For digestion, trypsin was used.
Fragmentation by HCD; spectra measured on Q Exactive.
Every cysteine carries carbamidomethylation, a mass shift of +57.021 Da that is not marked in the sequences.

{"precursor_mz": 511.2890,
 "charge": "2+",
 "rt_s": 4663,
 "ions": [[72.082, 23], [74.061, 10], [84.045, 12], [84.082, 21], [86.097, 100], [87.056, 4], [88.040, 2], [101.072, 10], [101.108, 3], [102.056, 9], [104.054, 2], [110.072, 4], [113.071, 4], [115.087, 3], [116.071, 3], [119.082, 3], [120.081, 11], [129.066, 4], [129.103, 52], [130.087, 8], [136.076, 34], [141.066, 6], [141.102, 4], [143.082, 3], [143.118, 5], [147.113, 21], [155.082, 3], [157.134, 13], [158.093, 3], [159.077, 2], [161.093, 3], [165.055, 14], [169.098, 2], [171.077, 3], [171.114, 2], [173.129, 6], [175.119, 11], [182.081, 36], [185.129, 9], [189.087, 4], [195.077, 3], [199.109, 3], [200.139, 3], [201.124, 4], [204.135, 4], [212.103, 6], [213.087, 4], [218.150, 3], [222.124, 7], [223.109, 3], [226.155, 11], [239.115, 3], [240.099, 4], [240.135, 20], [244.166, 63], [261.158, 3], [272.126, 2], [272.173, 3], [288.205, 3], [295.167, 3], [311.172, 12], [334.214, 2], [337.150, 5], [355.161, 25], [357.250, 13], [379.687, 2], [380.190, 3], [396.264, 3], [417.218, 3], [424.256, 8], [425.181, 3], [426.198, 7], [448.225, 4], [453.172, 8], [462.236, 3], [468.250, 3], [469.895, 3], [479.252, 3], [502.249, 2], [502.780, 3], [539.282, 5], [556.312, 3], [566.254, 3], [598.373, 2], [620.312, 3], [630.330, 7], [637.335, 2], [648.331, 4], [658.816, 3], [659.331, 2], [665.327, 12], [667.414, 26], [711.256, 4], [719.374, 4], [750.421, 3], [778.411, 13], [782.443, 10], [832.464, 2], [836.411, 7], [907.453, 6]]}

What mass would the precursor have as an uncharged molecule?
Result 1020.563 Da; calc: (m/z − 1.00728) × 2.

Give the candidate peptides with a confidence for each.
[Gln->pyro-Glu]-QKDPNVLPK
Confidence: almost certain, 99%

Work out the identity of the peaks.
imm V: 72.08
a1: 84.05
imm K-NH3: 84.08
imm L/I: 86.10
imm N: 87.06
imm D: 88.04
imm Q: 101.07
imm K: 101.11
y1-H2O: 129.10
y1-NH3: 130.09
y1: 147.11
internal PN: 212.10
internal DP: 213.09
b2-H2O: 222.12
b2-NH3: 223.11
y2-H2O: 226.16
b2: 240.14
y2: 244.17
internal PNV: 311.17
y6^2: 334.21
b3-H2O: 337.15
b3: 355.16
y3: 357.25
internal PNVL: 424.26
internal DPNV: 426.20
precursor-NH3^2: 502.78
b5: 566.25
a6: 637.34
b6: 665.33
y6: 667.41
b7: 778.41
y7: 782.44

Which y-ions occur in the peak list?
y1, y2, y3, y6 and y7.

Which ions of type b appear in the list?
b2, b3, b5, b6 and b7.

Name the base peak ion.
The signal at m/z 86.097 is annotated imm L/I: the immonium ion of leucine or isoleucine.